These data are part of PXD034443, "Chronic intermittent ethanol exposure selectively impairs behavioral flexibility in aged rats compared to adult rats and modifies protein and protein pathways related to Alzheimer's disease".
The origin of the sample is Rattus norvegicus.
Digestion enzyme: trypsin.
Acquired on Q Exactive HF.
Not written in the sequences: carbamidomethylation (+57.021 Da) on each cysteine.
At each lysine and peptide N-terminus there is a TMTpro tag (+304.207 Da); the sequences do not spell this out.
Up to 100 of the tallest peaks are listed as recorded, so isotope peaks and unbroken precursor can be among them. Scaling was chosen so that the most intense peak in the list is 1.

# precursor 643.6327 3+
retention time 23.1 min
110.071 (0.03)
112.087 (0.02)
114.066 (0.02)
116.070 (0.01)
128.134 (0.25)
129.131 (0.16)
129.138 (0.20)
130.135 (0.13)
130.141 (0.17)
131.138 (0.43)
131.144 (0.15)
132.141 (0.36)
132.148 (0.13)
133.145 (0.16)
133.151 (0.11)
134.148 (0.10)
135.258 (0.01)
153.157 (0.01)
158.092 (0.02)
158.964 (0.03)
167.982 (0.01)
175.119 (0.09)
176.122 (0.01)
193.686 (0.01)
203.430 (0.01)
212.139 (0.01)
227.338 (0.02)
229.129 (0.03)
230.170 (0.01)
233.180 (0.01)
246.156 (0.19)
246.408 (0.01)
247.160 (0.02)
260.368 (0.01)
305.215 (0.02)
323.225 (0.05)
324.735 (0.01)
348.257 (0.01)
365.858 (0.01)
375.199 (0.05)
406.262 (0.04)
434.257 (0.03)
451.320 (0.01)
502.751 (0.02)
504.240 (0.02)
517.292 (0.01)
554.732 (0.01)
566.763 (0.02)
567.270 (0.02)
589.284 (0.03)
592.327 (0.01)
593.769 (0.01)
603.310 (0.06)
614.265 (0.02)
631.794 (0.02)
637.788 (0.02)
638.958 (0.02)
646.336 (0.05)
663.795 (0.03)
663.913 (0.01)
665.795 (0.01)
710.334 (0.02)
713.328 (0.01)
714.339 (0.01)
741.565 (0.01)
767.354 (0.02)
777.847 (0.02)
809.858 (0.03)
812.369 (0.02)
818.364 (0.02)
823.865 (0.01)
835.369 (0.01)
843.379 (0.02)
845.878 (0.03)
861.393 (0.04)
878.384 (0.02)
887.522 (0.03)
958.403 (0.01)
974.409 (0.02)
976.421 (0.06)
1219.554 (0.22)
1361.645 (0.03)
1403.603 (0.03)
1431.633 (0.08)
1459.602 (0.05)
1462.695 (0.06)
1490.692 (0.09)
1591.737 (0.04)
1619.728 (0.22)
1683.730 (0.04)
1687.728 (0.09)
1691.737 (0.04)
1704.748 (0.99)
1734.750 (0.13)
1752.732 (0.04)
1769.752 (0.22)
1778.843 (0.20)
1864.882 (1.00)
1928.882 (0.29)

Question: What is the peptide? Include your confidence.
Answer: EM[Oxidation]ESRDEEVEEAR (confidence 99%)

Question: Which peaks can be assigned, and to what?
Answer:
175.119 → y1
246.156 → y2
375.199 → y3
504.240 → y4
603.310 → y5
861.393 → y7
976.421 → y8
566.763 → y9^2+
1219.554 → y10
434.257 → b1
710.334 → b3
663.795 → b8^2+
713.328 → b9^2+
777.847 → b10^2+
1683.730 → b11
158.092 → y1-NH3
229.129 → y2-NH3
714.339 → y6-H2O
843.379 → y7-H2O
958.403 → y8-H2O
665.795 → y11-H2O^2+
1431.633 → y12-CH4SO
517.292 → b2-CH4SO
646.336 → b3-CH4SO
1361.645 → b9-CH4SO
1490.692 → b10-CH4SO
1619.728 → b11-CH4SO
406.262 → a1
1928.882 → p
112.087 → immonium R-NH3
305.215 → cleaved tag
128.134 → reporter
129.131 → reporter
129.138 → reporter
130.135 → reporter
130.141 → reporter
131.138 → reporter
131.144 → reporter
132.141 → reporter
132.148 → reporter
133.145 → reporter
133.151 → reporter
134.148 → reporter
176.122 → y1 iso1
247.160 → y2 iso1
567.270 → y9^2+ iso1

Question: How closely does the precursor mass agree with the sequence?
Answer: The error is +0.5 ppm, given a calculated m/z of 643.6324.

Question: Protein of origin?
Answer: Unconventional myosin-XVIIIa (Myo18a, D3ZFD0), residues 1579 to 1591.